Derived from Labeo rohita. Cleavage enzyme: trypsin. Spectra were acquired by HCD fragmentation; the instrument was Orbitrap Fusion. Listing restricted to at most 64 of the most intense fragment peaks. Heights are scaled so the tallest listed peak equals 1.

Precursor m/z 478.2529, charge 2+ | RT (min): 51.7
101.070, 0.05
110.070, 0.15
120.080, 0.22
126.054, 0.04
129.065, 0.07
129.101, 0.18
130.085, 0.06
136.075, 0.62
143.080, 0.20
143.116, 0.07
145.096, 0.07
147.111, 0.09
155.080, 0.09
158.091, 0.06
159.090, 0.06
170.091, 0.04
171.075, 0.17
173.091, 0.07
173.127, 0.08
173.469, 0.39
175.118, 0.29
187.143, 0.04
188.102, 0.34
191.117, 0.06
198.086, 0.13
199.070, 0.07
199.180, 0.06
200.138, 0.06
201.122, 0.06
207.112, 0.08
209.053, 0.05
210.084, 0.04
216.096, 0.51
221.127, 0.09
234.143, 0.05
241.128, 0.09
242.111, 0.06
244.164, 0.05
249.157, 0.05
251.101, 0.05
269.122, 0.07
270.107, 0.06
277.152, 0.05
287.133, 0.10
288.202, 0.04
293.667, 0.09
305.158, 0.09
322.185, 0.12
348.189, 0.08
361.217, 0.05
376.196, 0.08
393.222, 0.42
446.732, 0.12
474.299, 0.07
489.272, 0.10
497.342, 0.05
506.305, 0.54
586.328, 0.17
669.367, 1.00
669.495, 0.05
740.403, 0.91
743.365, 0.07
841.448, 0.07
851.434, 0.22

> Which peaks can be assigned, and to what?
y1 +R = 175.118, y2 +F = 322.185, y3 +A = 393.222, y4 +L = 506.305, y5 +Y = 669.367, y6 +A = 740.403, y7 +T = 841.448, b2 +NT = 216.096, b3 +A = 287.133, y1-NH3 = 158.091, y2-NH3 = 305.158, y3-NH3 = 376.196, b2-H2O = 198.086, b2-NH3 = 199.070, b3-H2O = 269.122, b3-NH3 = 270.107, a2 = 188.102, int. TA-CO = 145.096, int. TA-H2O = 155.080, int. TA = 173.091, int. YL-CO = 249.157, int. YL = 277.152, int. AYL = 348.189, imm F = 120.080, imm Y = 136.075

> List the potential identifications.
NTAYLAFR - near certain, 99%